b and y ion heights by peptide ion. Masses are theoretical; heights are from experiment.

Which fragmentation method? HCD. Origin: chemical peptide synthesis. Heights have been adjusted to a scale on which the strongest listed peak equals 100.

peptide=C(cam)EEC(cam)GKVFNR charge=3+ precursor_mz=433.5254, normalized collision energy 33
<pre>
175.119   100% y1
289.162   20% y2
290.081   14% b2
332.200   6% y5^2+
360.711   13% y6^2+
419.123   8% b3
436.230   86% y3
440.727   37% y7^2+
505.248   18% y8^2+
535.299   71% y4
569.769   14% y9^2+
663.394   11% y5
720.415   29% y6
</pre>

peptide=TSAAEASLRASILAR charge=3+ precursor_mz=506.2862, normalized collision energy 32
<pre>
175.119   5% y1
189.087   11% b2
246.156   1% y2
260.124   3% b3
331.161   1% b4
359.240   1% y3
393.751   1% y7^2+
450.293   1% y8^2+
493.809   5% y9^2+
529.327   26% y10^2+
559.356   1% y5
593.849   31% y11^2+
629.367   62% y12^2+
664.886   100% y13^2+
708.402   33% y14^2+
</pre>

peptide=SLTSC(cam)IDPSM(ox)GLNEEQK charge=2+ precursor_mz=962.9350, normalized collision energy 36
<pre>
147.113   12% y1
201.123   75% b2
275.171   18% y2
302.171   40% b3
389.203   8% b4
404.214   13% y3
533.257   22% y4
549.234   8% b5
574.766   11% y10^2+
647.299   50% y5
760.384   11% y6
777.345   3% b7
817.405   48% y7
874.398   10% b8
964.440   14% y8
1051.472   13% y9
1148.525   100% y10
1263.552   24% y11
1376.636   3% y12
</pre>

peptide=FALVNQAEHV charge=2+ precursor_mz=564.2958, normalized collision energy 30
<pre>
118.086   1% y1
219.113   100% b2
255.145   32% y2
332.197   56% b3
349.167   3% y6^2+
384.188   12% y3
398.701   4% y7^2+
431.265   6% b4
455.225   24% y4
490.762   2% y9^2+
545.308   1% b5
583.283   10% y5
673.367   1% b6
697.326   99% y6
796.395   67% y7
909.479   51% y8
980.516   14% y9
</pre>

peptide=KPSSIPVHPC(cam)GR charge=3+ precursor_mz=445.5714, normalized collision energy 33
<pre>
157.097   12% b3^2+
175.119   20% y1
226.155   10% b2
245.116   20% y4^2+
313.645   20% y5^2+
363.179   3% y6^2+
392.171   7% y3
411.706   45% y7^2+
423.745   4% b8^2+
468.248   4% y8^2+
489.224   100% y4
511.764   5% y9^2+
513.303   12% b5
555.280   11% y10^2+
603.806   22% y11^2+
626.283   17% y5
709.424   20% b7
725.351   7% y6
822.404   88% y7
1022.520   5% y9
1109.552   3% y10
</pre>